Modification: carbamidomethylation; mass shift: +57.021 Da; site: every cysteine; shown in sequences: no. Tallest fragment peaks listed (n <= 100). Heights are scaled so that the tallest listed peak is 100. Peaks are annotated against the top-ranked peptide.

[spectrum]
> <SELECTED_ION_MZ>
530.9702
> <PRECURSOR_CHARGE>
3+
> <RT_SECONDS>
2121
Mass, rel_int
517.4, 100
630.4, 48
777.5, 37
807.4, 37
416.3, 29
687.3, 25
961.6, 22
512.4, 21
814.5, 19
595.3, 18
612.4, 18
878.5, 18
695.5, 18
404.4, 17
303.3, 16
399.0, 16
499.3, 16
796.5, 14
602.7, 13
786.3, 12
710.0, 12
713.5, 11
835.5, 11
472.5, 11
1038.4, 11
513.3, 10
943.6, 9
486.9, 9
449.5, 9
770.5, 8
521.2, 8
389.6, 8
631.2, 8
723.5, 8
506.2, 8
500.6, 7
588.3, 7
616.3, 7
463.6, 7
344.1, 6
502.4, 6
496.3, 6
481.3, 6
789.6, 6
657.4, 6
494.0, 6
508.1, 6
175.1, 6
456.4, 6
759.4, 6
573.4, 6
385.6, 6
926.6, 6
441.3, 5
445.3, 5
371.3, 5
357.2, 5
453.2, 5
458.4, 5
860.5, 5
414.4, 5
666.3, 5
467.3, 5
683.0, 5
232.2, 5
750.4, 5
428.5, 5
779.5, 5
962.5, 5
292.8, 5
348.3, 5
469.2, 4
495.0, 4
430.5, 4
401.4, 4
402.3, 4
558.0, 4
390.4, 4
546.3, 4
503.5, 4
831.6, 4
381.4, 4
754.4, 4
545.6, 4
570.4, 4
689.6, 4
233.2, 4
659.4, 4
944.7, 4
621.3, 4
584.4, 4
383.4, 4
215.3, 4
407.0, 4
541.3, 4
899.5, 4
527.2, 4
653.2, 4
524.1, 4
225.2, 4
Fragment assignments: 175.1 = y1, 232.2 = y2, 303.3 = y3, 399.0 = b9-H2O++, 416.3 = y4, 472.5 = b10-H2O++, 499.3 = b6, 512.4 = y15+++, 517.4 = y5, 595.3 = b7-NH3, 612.4 = b7, 630.4 = y6, 631.2 = y6 M+1, 713.5 = b8, 777.5 = y7, 796.5 = b9-H2O, 814.5 = b9, 878.5 = y8, 943.6 = b10-H2O, 944.7 = b10-H2O M+1, 961.6 = b10 or y9-H2O
Likeliest peptide: GNKGAALTTFITLAGR
Chance of being right: 99%
Mods: none
Precursor error: -0.1 ppm
Cleavages seen: 11 of 15
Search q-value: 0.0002
Residues whose order the peaks leave open: N2-A6

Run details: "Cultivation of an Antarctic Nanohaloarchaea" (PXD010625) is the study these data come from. Sample details: run type: fraction series; organism: Candidatus Nanohaloarchaeum antarcticus with Halorubrum lacusprofundi (enrichment co-culture); material: cells (whole cell protein extract); extract: SDS-PAGE gel slice, in-gel trypsin digest; fraction: gel slice 95-175 kDa. The digest was prepared with trypsin. Mass spectrometer: Orbitrap Fusion Lumos. Low-resolution MS/MS; allow 0.5 m/z on fragment masses.